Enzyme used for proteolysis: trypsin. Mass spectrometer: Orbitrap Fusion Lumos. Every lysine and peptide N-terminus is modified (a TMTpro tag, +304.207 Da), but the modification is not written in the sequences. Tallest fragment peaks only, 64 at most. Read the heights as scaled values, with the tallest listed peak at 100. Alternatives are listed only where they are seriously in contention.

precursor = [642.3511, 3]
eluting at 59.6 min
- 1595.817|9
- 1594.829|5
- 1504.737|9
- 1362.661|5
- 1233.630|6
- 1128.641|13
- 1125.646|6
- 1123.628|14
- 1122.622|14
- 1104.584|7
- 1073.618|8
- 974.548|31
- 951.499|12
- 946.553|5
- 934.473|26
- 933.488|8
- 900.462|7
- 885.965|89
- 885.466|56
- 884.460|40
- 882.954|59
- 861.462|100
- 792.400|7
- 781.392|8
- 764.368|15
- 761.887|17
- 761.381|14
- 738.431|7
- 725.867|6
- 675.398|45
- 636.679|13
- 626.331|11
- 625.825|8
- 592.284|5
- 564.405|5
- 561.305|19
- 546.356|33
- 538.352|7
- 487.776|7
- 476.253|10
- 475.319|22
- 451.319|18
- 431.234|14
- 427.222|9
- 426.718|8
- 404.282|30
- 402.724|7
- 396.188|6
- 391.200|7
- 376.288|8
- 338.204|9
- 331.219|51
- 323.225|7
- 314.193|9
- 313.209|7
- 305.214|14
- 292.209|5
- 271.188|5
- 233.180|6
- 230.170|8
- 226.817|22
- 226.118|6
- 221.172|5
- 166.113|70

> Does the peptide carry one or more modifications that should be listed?
No, none to report.

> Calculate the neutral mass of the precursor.
Applying (m/z − 1.00728) × 3 yields 1924.031 Da.

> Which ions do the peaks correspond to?
- 331.219: y2
- 166.113: y2^2
- 781.392: y6
- 391.200: y6^2
- 426.718: y7^2
- 951.499: y8
- 476.253: y8^2
- 561.305: y10^2
- 625.825: y11^2
- 725.867: y13^2
- 761.381: y14^2
- 404.282: b1
- 475.319: b2
- 546.356: b3
- 675.398: b4
- 861.462: b6
- 974.548: b7
- 1073.618: b8
- 1594.829: b13
- 313.209: y2-18
- 314.193: y2-17
- 592.284: y4-17
- 764.368: y6-17
- 933.488: y8-18
- 934.473: y8-17
- 1104.584: y10-17
- 1233.630: y11-17
- 1362.661: y12-17
- 1504.737: y14-17
- 376.288: a1
- 946.553: a7
- 636.679: p-17^3
- 305.214: tag ion
- 427.222: y7^2 isotope
- 626.331: y11^2 isotope
- 761.887: y14^2 isotope

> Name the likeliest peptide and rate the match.
VAAEEGIVATAYDRR [high, 99%]

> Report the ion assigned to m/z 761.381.
m/z 761.381 is due to y14^2, that is, the last 14 residues (AAEEGIVATAYDRR), charge 2+.

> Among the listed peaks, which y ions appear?
y2, y6, y7, y8, y10, y11, y13 and y14.